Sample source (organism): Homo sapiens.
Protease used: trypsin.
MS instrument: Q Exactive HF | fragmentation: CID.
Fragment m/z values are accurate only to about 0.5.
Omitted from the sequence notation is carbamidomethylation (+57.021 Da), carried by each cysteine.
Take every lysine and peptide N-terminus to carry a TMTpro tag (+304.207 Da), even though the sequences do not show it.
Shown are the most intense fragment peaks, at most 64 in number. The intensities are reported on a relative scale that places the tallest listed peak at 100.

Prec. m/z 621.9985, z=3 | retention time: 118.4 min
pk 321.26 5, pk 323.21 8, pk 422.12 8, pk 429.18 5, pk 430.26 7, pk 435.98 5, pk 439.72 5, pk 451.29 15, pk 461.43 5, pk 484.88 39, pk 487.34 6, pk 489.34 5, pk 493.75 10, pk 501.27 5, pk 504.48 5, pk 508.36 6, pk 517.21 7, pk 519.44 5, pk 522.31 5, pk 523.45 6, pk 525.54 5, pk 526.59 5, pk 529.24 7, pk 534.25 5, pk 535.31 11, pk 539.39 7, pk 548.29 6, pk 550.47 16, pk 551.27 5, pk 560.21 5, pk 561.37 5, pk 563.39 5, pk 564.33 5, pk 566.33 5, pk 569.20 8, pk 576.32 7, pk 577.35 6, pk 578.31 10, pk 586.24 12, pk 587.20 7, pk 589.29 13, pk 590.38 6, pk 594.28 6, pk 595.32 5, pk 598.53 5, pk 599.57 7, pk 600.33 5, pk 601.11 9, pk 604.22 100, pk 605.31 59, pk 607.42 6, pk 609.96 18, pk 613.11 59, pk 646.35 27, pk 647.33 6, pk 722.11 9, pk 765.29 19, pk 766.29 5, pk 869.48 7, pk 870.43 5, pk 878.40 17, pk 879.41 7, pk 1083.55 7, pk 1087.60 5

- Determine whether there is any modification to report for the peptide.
  Modifications to report: none.

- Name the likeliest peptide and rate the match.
  VEIPGSVLDDLCSR (secure)

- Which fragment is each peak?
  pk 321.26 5 [unknown], pk 323.21 8 [unknown], pk 422.12 8 [y3+], pk 429.18 5 [unknown], pk 430.26 7 [unknown], pk 435.98 5 [unknown], pk 439.72 5 [y7++], pk 451.29 15 [unknown], pk 461.43 5 [unknown], pk 484.88 39 [b7-H2O++], pk 487.34 6 [unknown], pk 489.34 5 [y8++], pk 493.75 10 [b7++], pk 501.27 5 [unknown], pk 504.48 5 [unknown], pk 508.36 6 [unknown], pk 517.21 7 [y4-H2O+], pk 519.44 5 [unknown], pk 522.31 5 [unknown], pk 523.45 6 [unknown], pk 525.54 5 [unknown], pk 526.59 5 [unknown], pk 529.24 7 [unknown], pk 534.25 5 [unknown], pk 535.31 11 [y4+], pk 539.39 7 [unknown], pk 548.29 6 [unknown], pk 550.47 16 [b8++], pk 551.27 5 [unknown], pk 560.21 5 [unknown], pk 561.37 5 [unknown], pk 563.39 5 [unknown], pk 564.33 5 [unknown], pk 566.33 5 [unknown], pk 569.20 8 [unknown], pk 576.32 7 [unknown], pk 577.35 6 [unknown], pk 578.31 10 [unknown], pk 586.24 12 [unknown], pk 587.20 7 [unknown], pk 589.29 13 [unknown], pk 590.38 6 [unknown], pk 594.28 6 [unknown], pk 595.32 5 [unknown], pk 598.53 5 [unknown], pk 599.57 7 [unknown], pk 600.33 5 [unknown], pk 601.11 9 [unknown], pk 604.22 100 [unknown], pk 605.31 59 [unknown], pk 607.42 6 [unknown], pk 609.96 18 [y11++], pk 613.11 59 [unknown], pk 646.35 27 [b3+], pk 647.33 6 [b3+ iso1], pk 722.11 9 [b11++], pk 765.29 19 [y6+], pk 766.29 5 [y6+ iso1], pk 869.48 7 [b6-H2O+], pk 870.43 5 [unknown], pk 878.40 17 [y7+], pk 879.41 7 [y7+ iso1], pk 1083.55 7 [unknown], pk 1087.60 5 [unknown]

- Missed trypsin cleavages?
  There are none.

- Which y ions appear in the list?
  y3, y4, y6, y7, y8 and y11.